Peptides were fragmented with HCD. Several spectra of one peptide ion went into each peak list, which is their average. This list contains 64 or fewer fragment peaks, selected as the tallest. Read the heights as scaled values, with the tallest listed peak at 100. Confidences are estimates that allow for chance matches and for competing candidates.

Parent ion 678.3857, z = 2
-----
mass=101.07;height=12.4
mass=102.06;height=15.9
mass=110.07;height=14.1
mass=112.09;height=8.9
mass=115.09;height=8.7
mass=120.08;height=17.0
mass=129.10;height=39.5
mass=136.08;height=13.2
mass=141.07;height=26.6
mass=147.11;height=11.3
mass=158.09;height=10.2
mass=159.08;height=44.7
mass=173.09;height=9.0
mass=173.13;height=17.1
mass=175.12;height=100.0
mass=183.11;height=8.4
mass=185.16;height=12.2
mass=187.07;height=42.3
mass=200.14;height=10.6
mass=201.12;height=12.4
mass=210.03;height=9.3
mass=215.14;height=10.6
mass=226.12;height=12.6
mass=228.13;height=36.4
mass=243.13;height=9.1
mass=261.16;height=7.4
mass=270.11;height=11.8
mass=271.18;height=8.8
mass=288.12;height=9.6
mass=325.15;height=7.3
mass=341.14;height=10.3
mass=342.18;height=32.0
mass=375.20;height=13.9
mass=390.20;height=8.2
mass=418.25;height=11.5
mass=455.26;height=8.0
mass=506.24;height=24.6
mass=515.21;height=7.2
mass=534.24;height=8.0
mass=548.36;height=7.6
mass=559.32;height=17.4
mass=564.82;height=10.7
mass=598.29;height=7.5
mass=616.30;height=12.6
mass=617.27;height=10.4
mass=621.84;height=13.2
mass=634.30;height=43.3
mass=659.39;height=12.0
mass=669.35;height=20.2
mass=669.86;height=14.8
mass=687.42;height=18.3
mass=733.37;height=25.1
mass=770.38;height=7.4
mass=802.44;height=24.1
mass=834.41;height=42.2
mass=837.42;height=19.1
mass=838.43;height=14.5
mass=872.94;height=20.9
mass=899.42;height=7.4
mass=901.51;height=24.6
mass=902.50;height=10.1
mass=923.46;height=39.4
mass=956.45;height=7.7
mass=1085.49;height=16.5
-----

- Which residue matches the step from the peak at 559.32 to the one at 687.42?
  The residue mass of lysine (K) is 128.09, which matches the gap of 128.10.

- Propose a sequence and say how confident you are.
  1. LNNLVDKGLVDR [99%]

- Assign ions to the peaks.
  * 175.12 = y1
* 559.32 = y5
* 687.42 = y6
* 802.44 = y7
* 901.51 = y8
* 564.82 = y10^2
* 621.84 = y11^2
* 228.13 = b2
* 342.18 = b3
* 455.26 = b4
* 158.09 = y1-17
* 325.15 = b3-17
* 200.14 = a2
* 112.09 = Imm-R-17

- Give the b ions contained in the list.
  b2, b3 and b4.

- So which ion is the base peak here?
  m/z 175.12 corresponds to y1, i.e. the last residue (R), charge 1+.

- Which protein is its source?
  Polyphosphate kinase (ppk, P0A7B1), residues 537 to 548.